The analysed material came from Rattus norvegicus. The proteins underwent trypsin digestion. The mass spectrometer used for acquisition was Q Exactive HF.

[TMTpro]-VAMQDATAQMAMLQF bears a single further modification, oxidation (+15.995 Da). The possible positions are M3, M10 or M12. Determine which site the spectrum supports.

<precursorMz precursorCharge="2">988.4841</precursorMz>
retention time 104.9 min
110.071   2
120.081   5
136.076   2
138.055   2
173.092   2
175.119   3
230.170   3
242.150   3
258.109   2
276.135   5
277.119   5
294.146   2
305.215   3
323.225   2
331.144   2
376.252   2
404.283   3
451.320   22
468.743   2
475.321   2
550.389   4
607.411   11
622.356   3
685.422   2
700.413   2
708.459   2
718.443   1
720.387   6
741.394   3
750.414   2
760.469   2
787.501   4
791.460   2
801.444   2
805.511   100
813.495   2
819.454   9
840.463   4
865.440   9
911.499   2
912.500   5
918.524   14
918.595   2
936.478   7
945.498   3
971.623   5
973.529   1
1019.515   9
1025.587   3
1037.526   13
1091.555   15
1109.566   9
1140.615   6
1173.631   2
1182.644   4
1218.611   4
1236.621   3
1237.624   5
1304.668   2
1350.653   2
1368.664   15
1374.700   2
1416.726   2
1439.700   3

The position is M3, as in [TMTpro]-VAM[Oxidation]QDATAQMAMLQF. Take b5 at 865.440, b6 at 936.478 and b7 at 1037.526: this evidence fits M3 and not M10. M3 fits b5 at 865.440, b6 at 936.478 and b7 at 1037.526; the alternative, M12, fails to.

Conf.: 99%
Peak assignments:
294.15 y2
404.28 b1
475.32 b2
622.36 b3
750.41 b4
865.44 b5
936.48 b6
1037.53 b7
1236.62 b9
276.14 y2-H2O
277.12 y2-NH3
801.44 b5-CH4SO
973.53 b7-CH4SO
1019.52 b7-H2O
1218.61 b9-H2O
1374.70 b11-CH4SO
331.14 internal-AQM
120.08 immonium F
305.22 tag ion